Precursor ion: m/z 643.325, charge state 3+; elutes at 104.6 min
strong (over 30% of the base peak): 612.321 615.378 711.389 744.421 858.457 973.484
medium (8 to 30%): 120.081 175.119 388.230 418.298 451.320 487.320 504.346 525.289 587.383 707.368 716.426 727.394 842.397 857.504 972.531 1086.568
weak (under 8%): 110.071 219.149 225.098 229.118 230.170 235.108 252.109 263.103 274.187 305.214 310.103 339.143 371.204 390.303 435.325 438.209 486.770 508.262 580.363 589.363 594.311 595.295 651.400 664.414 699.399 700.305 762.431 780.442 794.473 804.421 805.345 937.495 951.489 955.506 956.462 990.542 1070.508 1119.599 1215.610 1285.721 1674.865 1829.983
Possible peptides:
- (tmtpro)-LS(ph)QELDFVSHNVR [0.99]
Modifications: a TMTpro tag on the N-terminus and phosphorylation on S2
Molecular formula: C75[13C]7H132N21[15N]2O28P
Matched intensity: 77%
Source protein: Nucleobindin-1 (Nucb1, Q02819)
Residues: 84-96
Species: Mus musculus
Neutral mass: 1926.953 Da
Peak identities: 110.071 immonium H, 120.081 immonium F, 175.119 y1, 225.098 SH internal, 229.118 LD internal, 235.108 DF-CO internal, 252.109 HN internal, 263.103 DF internal, 274.187 y2, 305.214 cleaved tag, 339.143 SHN internal, 371.204 y3-NH3, 388.230 y3, 390.303 a1, 418.298 b1, 438.209 VSHN internal, 487.320 b2-H3PO4, 508.262 y4-NH3, 525.289 y4, 594.311 y5-H2O, 595.295 y5-NH3, 612.321 y5, 615.378 b3-H3PO4, 711.389 y6, 744.421 b4-H3PO4, 842.397 b4, 857.504 b5-H3PO4, 858.457 y7, 956.462 y8-NH3, 972.531 b6-H3PO4, 973.484 y8, 1070.508 b6, 1086.568 y9, 1119.599 b7-H3PO4, 1215.610 y10

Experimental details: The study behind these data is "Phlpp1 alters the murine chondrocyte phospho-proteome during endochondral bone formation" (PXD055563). Species: Mus musculus. Conditions of this sample: material: chondrocytes; extract: phosphopeptide enriched (Fe-NTA); fraction: 06. Protease: trypsin. Spectra were acquired on Orbitrap Fusion Lumos.